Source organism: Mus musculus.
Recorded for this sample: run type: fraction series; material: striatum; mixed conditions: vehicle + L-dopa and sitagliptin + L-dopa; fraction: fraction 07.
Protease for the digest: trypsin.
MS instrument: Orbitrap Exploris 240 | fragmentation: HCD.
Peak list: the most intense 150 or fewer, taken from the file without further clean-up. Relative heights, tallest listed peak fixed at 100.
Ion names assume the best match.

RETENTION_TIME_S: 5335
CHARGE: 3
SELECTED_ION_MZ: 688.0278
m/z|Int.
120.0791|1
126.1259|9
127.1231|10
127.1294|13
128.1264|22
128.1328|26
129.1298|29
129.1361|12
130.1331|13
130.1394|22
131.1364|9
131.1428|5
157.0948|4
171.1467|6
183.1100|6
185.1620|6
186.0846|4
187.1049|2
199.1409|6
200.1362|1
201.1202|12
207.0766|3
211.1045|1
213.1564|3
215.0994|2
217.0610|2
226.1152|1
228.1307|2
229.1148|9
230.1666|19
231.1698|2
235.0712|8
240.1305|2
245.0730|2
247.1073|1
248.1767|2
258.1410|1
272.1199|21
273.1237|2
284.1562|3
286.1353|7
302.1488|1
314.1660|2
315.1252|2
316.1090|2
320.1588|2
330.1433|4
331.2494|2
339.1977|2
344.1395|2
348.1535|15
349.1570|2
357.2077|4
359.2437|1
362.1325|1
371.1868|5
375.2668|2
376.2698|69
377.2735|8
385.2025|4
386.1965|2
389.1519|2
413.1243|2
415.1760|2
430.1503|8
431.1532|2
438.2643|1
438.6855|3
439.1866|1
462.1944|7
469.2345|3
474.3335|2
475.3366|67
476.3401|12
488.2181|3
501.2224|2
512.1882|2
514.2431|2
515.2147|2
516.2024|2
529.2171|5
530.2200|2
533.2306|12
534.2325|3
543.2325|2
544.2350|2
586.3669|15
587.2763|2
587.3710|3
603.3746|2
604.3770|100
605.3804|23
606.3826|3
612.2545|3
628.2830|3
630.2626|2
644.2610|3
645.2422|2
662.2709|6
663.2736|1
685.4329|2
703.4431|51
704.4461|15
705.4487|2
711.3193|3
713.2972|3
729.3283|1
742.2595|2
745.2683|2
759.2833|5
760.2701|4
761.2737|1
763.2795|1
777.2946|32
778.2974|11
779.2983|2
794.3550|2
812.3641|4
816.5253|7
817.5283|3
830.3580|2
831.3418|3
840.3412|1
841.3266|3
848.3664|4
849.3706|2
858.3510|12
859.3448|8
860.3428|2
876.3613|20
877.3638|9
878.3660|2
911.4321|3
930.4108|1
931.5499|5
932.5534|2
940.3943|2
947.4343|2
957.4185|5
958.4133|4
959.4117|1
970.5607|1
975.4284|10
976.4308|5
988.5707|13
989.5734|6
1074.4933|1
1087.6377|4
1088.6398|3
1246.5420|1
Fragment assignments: 376.27 (y1+) | 475.34 (y2+) | 604.38 (y3+) | 703.44 (y4+) | 816.53 (y5+) | 931.55 (y6+) | 988.57 (y7+) | 1087.64 (y8+) | 235.07 (b2+) | 348.15 (b3+) | 462.19 (b4+) | 533.23 (b5+) | 662.27 (b6+) | 777.29 (b7+) | 876.36 (b8+) | 975.43 (b9+) | 1074.49 (b10+) | 1246.54 (b12+) | 359.24 (y1-NH3+) | 586.37 (y3-H2O+) | 685.43 (y4-H2O+) | 970.56 (y7-H2O+) | 217.06 (b2-H2O+) | 284.16 (b3-CH4SO+) | 330.14 (b3-H2O+) | 469.23 (b5-CH4SO+) | 515.21 (b5-H2O+) | 516.20 (b5-NH3+) | 644.26 (b6-H2O+) | 645.24 (b6-NH3+) | 713.30 (b7-CH4SO+) | 759.28 (b7-H2O+) | 760.27 (b7-NH3+) | 812.36 (b8-CH4SO+) | 858.35 (b8-H2O+) | 911.43 (b9-CH4SO+) | 957.42 (b9-H2O+) | 207.08 (a2+) | 320.16 (a3+) | 848.37 (a8+) | 947.43 (a9+) | 157.09 (int VG) | 171.15 (int VV-CO) | 183.11 (int SI-H2O) | 185.16 (int LV-CO) | 186.08 (int NA) | 187.10 (int DV-CO) | 199.14 (int VV) | 200.14 (int IN-CO) | 201.12 (int SI) | 213.16 (int LV) | 215.10 (int DV) | 228.13 (int IN) | 229.11 (int DL) | 245.07 (int ED) | 272.12 (int VGD) | 286.14 (int GDL) | 314.17 (int DVV) | 315.13 (int NAE) | 316.11 (int AED) | 344.14 (int EDV) | 371.19 (int VVGD) | 385.20 (int VGDL) | 386.20 (int SINA) | 415.18 (int AEDV) | 430.15 (int NAED) | 230.17 (intact tag) | 126.13 (tag reporter) | 127.12 (tag reporter) | 127.13 (tag reporter) | 128.13 (tag reporter) | 128.13 (tag reporter) | 129.13 (tag reporter) | 129.14 (tag reporter) | 130.13 (tag reporter) | 130.14 (tag reporter) | 131.14 (tag reporter) | 131.14 (tag reporter) | 231.17 (intact tag isotope) | 273.12 (int VGD isotope) | 349.16 (b3+ isotope) | 377.27 (y1+ isotope) | 431.15 (int NAED isotope) | 476.34 (y2+ isotope) | 534.23 (b5+ isotope) | 587.37 (y3-H2O+ isotope) | 605.38 (y3+ isotope) | 606.38 (y3+ 2nd isotope) | 663.27 (b6+ isotope) | 704.45 (y4+ isotope) | 705.45 (y4+ 2nd isotope) | 761.27 (b7-NH3+ isotope) | 778.30 (b7+ isotope) | 779.30 (b7+ 2nd isotope) | 817.53 (y5+ isotope) | 849.37 (a8+ isotope) | 877.36 (b8+ isotope) | 878.37 (b8+ 2nd isotope) | 932.55 (y6+ isotope) | 958.41 (b9-H2O+ isotope) | 959.41 (b9-H2O+ 2nd isotope) | 976.43 (b9+ isotope) | 989.57 (y7+ isotope) | 1088.64 (y8+ isotope)
Top hit: M(ox)SINAEDVVVGDLVEVK(tmt), 0.99
Calculated mass: 2061.0867 Da; Precursor error: -12.2 ppm; Intensity explained: 91%; Cleavages seen: 15 of 16; Protein's organism: Mus musculus; Stretches of unproven order: M1-S2